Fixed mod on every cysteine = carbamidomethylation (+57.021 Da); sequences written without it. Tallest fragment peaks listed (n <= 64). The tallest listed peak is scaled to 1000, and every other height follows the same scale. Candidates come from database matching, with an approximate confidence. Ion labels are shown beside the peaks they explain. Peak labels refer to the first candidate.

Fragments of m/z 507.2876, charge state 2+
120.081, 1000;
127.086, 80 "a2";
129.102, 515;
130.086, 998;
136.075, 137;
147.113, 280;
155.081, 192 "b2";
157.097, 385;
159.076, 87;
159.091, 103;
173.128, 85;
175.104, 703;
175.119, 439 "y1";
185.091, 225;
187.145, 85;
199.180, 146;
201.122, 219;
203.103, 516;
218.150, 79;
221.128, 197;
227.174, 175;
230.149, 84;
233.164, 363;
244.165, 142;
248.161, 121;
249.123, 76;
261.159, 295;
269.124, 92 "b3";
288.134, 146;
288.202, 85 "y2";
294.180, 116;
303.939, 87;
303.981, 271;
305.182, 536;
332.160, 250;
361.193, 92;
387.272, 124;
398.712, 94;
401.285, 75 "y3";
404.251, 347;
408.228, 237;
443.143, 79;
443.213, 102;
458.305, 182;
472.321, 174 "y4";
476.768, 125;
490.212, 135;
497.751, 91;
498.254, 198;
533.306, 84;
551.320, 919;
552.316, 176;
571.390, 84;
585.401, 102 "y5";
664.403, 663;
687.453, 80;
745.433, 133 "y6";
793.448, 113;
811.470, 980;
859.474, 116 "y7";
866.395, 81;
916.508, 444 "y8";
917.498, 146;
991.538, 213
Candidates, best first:
1. PGNCLAILR (prob. 90%)
Modifications: only the fixed ones
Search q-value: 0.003
Protein: Kelch-like protein 41 (KLHL41, O60662)
Protein positions: 132-140
Species: Homo sapiens
Precursor neutral mass: 1012.561 Da
Order not shown by the fragments: none

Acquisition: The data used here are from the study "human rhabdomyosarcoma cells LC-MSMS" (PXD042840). The sample derives from Homo sapiens. Proteolysis: trypsin. Fragment spectra were generated by HCD and measured on Q Exactive HF.